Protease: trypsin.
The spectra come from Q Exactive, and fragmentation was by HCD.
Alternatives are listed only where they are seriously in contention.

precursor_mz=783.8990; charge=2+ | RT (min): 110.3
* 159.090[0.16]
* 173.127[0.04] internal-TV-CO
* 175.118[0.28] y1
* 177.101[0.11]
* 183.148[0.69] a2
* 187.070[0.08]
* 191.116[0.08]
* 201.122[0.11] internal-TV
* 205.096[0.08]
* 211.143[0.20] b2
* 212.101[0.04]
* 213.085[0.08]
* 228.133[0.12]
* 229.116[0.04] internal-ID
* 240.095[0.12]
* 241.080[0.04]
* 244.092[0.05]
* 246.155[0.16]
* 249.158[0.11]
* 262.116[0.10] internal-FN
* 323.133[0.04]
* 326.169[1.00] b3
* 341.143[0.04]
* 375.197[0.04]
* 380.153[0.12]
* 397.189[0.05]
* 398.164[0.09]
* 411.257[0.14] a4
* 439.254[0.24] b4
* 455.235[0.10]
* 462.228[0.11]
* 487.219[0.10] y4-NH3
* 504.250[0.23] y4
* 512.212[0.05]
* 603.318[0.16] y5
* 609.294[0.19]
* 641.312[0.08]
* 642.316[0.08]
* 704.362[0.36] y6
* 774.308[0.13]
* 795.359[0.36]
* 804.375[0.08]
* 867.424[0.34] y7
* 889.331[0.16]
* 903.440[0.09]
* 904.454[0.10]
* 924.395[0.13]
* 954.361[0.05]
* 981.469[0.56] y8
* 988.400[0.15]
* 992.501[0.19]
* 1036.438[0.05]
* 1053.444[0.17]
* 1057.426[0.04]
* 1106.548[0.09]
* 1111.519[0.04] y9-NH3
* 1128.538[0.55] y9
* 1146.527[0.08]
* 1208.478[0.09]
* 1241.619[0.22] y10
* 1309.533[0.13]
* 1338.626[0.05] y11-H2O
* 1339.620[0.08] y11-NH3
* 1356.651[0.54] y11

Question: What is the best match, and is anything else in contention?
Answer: PIDLFNYTVSQNR
Reliability: 99%